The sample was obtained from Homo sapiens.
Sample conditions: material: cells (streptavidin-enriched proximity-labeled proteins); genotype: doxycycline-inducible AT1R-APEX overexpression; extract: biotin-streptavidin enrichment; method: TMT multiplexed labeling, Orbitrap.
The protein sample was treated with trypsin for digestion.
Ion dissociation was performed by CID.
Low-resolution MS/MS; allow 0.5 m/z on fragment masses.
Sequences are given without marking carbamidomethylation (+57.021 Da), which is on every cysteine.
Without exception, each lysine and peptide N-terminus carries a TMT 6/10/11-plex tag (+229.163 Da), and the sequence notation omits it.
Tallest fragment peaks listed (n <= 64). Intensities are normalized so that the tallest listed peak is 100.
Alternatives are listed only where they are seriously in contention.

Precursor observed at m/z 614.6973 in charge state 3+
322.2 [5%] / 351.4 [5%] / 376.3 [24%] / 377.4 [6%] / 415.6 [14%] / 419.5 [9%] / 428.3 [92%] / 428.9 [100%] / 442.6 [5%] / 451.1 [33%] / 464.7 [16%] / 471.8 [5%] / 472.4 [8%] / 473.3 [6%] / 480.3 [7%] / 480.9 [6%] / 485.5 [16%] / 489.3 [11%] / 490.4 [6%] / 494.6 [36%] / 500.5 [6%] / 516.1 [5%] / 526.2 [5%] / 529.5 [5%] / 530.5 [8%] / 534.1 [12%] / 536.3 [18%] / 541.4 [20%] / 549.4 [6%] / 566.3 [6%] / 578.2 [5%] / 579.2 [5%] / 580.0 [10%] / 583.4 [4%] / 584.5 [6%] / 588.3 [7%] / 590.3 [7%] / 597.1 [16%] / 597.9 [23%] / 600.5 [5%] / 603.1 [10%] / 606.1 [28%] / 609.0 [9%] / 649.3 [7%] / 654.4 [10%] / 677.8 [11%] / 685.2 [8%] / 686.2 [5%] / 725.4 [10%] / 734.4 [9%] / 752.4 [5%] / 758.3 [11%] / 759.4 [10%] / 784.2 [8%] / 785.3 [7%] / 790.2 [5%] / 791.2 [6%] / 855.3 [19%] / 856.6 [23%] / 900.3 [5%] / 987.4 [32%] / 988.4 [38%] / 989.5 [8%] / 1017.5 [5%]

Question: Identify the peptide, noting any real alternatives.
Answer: VSDGLQASPPATLK
Estimated probability: 0.99
Not ruled out: -

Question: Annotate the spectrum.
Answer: 376.3 = y1, 377.4 = y1 iso1, 428.3 = y6^2, 451.1 = b7^2, 471.8 = y7^2, 489.3 = y2, 494.6 = b8^2, 588.3 = b4, 590.3 = y3, 677.8 = b12^2, 758.3 = y5, 855.3 = y6, 900.3 = b7, 987.4 = b8

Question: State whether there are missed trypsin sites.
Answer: No, none.

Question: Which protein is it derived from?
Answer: Chondroitin sulfate proteoglycan 4 (CSPG4, Q6UVK1), residues 642 to 655.